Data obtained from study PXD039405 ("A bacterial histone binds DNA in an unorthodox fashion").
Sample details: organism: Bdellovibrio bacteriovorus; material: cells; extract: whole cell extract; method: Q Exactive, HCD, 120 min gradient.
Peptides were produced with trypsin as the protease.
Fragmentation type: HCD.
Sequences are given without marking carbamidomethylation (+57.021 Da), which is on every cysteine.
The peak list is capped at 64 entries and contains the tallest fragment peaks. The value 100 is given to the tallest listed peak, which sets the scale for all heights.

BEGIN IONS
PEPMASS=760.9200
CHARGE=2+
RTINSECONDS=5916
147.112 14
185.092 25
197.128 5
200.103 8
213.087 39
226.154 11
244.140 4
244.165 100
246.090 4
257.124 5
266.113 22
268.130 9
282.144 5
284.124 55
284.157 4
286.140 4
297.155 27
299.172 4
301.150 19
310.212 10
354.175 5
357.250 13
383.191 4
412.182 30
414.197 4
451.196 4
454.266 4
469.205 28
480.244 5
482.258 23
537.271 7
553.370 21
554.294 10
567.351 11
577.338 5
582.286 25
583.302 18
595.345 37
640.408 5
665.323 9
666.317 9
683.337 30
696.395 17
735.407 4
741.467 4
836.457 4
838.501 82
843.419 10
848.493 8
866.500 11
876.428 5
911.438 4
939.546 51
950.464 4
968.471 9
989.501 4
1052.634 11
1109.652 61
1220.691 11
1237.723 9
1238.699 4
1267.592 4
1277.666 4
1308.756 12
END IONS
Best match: DPAQGLTPTSPVIPK
Conf.: 99%
Other candidates: n/a
Molecular formula: C68H113N17O22
Theoretical neutral mass: 1519.8246 Da
Precursor error: +0.6 ppm
Bonds covered: 11 of 14
Source protein: L-glutamate gamma-semialdehyde dehydrogenase (B9G79_12515, A0A1Z3NA48)
Species: Bdellovibrio bacteriovorus
Precursor neutral mass: 1519.825 Da
Assignments: y2 244.17 | y8 838.50 | y11 1109.65 | b3 284.12 | y9 939.55 | b2 213.09 | internal PTSPVI 595.35 | b7 683.34 | b4 412.18 | b5 469.21 | internal PAQ 297.16 | a2 185.09 | b6 582.29 | internal PTSPV 482.26 | b3-H2O 266.11 | y5 553.37 | y1 147.11 | y3 357.25 | y13 1308.76 | y12-NH3 1220.69 | y10 1052.63 | y2-H2O 226.15 | a6 554.29 | internal PVI 310.21 | b10 968.47 | y12 1237.72 | internal PTS-H2O 268.13 | b7-NH3 666.32 | b7-H2O 665.32 | internal AQ 200.10 | y6 640.41 | internal AQG 257.12 | internal PV 197.13 | internal PAQG 354.18 | b10-H2O 950.46 | b13 1277.67 | internal PTSP 383.19 | b5-H2O 451.20 | internal PTS 286.14 | internal QGL 299.17